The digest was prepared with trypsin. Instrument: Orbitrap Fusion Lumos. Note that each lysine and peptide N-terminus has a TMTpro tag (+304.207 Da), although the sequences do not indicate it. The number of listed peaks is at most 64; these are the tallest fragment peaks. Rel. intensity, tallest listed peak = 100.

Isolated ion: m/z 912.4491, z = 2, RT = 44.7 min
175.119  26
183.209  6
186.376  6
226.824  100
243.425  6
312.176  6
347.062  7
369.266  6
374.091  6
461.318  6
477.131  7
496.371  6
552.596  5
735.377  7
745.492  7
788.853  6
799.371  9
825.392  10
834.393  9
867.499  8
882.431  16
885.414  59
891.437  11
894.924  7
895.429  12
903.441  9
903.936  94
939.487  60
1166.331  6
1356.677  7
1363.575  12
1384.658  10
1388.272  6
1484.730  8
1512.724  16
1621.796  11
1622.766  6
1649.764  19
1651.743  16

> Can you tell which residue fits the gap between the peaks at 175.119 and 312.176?
The separation is 137.057, consistent with histidine (H) at residue mass 137.059.

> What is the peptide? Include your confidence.
RAEYDQMWQHR
Confidence: probable, 95%

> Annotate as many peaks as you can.
y1 175.119; y2 312.176; y6 885.414; y10 1363.575; b1 461.318; b5 939.487; b8 1384.658; b9 1512.724; b10 1649.764; b10++ 825.392; a9 1484.730; parent-H2O++ 903.441; parent-NH3++ 903.936

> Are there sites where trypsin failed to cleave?
No cut occurred after R1, so the count is 1.

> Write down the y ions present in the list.
y1, y2, y6 and y10.